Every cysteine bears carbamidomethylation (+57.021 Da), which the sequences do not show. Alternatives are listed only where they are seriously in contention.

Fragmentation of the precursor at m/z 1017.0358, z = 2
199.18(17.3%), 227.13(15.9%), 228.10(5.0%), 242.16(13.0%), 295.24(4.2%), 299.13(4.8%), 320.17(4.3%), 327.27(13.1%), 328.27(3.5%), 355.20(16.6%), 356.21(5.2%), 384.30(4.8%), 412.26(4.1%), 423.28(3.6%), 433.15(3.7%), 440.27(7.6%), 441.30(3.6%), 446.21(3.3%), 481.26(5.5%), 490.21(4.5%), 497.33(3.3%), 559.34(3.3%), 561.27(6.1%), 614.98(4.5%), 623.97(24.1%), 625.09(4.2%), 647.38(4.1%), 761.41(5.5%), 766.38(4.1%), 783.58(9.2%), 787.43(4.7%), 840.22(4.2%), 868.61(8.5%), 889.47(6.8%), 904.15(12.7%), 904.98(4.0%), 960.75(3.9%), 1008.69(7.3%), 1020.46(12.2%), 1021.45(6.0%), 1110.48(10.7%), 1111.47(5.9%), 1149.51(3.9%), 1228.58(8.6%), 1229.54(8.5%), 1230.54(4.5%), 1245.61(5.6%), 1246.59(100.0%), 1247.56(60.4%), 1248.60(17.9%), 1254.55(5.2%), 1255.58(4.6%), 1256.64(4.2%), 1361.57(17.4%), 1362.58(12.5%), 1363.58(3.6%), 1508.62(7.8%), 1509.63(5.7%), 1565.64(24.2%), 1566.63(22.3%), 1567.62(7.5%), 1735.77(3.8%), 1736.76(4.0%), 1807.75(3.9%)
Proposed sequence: ILAGLGFDPEMQNR[Label:13C(6)15N(4)]PTQK[Label:13C(6)15N(2)] (99%)
Mods: a heavy SILAC label on R14 and a heavy SILAC label on K18 | Monoisotopic mass: 2032.0531 Da | Share of listed intensity explained: 72% | Taxon: Homo sapiens | Residues the ladder does not order: T16-K18
Ion assignments:
199.18(17.3%) a2, 227.13(15.9%) b2, 228.10(5.0%) ?, 242.16(13.0%) ?, 295.24(4.2%) ?, 299.13(4.8%) ?, 320.17(4.3%) ?, 327.27(13.1%) a4, 328.27(3.5%) ?, 355.20(16.6%) b4, 356.21(5.2%) b4 isotope, 384.30(4.8%) y3, 412.26(4.1%) ?, 423.28(3.6%) ?, 433.15(3.7%) ?, 440.27(7.6%) a5, 441.30(3.6%) ?, 446.21(3.3%) ?, 481.26(5.5%) y4, 490.21(4.5%) ?, 497.33(3.3%) a6, 559.34(3.3%) ?, 561.27(6.1%) ?, 614.98(4.5%) ?, 623.97(24.1%) y10++, 625.09(4.2%) ?, 647.38(4.1%) y5, 761.41(5.5%) y6, 766.38(4.1%) ?, 783.58(9.2%) y13++, 787.43(4.7%) b8, 840.22(4.2%) ?, 868.61(8.5%) y15++, 889.47(6.8%) y7, 904.15(12.7%) y16++, 904.98(4.0%) ?, 960.75(3.9%) ?, 1008.69(7.3%) ?, 1020.46(12.2%) y8, 1021.45(6.0%) y8 isotope, 1110.48(10.7%) ?, 1111.47(5.9%) ?, 1149.51(3.9%) y9, 1228.58(8.6%) y10-H2O, 1229.54(8.5%) ?, 1230.54(4.5%) ?, 1245.61(5.6%) ?, 1246.59(100.0%) y10, 1247.56(60.4%) y10 isotope, 1248.60(17.9%) ?, 1254.55(5.2%) b12-H2O, 1255.58(4.6%) ?, 1256.64(4.2%) ?, 1361.57(17.4%) y11, 1362.58(12.5%) y11 isotope, 1363.58(3.6%) ?, 1508.62(7.8%) y12, 1509.63(5.7%) y12 isotope, 1565.64(24.2%) y13, 1566.63(22.3%) y13 isotope, 1567.62(7.5%) ?, 1735.77(3.8%) y15, 1736.76(4.0%) y15 isotope, 1807.75(3.9%) ?

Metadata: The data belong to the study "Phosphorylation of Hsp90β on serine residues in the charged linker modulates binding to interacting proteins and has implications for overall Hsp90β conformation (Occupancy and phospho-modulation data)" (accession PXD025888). Material from Homo sapiens was analysed. The peptides were measured on Orbitrap Fusion. Fragment tolerance: 0.5 m/z.